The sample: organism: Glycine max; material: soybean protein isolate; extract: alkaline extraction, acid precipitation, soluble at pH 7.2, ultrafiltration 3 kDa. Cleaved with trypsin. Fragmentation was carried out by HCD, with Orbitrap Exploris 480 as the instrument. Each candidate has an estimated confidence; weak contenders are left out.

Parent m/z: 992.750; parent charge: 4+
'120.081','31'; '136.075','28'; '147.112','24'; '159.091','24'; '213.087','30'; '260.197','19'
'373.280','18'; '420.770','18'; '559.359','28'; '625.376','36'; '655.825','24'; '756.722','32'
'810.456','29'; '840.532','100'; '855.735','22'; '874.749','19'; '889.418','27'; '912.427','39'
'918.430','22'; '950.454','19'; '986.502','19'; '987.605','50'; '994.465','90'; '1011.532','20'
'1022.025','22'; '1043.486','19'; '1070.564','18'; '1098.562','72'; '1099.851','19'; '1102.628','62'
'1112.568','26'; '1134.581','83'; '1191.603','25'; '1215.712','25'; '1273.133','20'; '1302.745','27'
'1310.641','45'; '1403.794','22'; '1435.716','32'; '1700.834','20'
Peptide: unidentified
Precursor neutral mass: 3966.971 Da